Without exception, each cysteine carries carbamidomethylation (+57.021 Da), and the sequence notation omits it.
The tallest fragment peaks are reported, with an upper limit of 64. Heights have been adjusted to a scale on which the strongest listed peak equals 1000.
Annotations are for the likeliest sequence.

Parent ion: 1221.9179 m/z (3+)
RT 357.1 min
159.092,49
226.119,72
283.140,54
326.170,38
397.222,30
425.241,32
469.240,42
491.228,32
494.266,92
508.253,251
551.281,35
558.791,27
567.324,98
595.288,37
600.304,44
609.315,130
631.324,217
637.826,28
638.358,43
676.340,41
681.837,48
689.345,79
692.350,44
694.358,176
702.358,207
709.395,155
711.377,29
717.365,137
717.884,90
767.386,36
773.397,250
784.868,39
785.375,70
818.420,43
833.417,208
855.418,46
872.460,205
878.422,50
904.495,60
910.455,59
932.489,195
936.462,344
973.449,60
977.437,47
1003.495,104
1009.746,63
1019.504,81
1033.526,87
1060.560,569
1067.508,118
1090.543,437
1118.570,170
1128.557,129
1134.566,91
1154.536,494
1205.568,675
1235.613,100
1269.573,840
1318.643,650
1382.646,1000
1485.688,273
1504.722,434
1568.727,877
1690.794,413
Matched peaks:
- 494.266: y4
- 631.324: y5
- 702.358: y6
- 773.397: y7
- 936.462: y8
- 1067.508: y9
- 1154.536: y10
- 1269.573: y11
- 1382.646: y12
- 1568.727: y13
- 784.868: y13 2+
- 1485.688: y26 2+
- 1690.794: y30 2+
- 469.240: b5
- 694.358: b7
- 904.495: b9
- 1019.504: b10
- 1118.570: b11
- 567.324: y5-CH4SO
- 709.395: y7-CH4SO
- 872.460: y8-CH4SO
- 1090.543: y10-CH4SO
- 1205.568: y11-CH4SO
- 1318.643: y12-CH4SO
- 1504.722: y13-CH4SO
- 676.340: b7-H2O
- 226.119: int(PQ)
- 283.140: int(PQG)
- 326.170: int(PLD)
- 425.241: int(PLDV)
- 508.253: int(PQGPQ)
- 551.281: int(PQPLD)
- 159.092: imm(W)
- 785.375: y13 2+ isotope
Call: VSPQGPQPLDVTTTGSALCWWLDSMYAAHM[Oxidation]SLK
Estimated probability: 99%
Modifications: oxidation on M30
Chemical formula: C162H247N41O50S3
Monoisotopic mass: 3662.7208 Da
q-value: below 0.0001
Protein match: Dense granule protein GRA12 (BN1205_082410, B9QDT9)
Species: Toxoplasma gondii

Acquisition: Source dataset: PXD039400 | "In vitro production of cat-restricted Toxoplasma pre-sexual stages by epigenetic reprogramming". The study covers Homo sapiens and Toxoplasma gondii RH. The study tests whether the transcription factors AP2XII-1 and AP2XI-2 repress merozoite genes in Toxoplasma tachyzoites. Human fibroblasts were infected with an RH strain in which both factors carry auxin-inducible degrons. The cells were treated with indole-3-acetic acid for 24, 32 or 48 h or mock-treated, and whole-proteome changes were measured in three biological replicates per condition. Proteins were digested with trypsin. The peptides were measured on Q Exactive HF.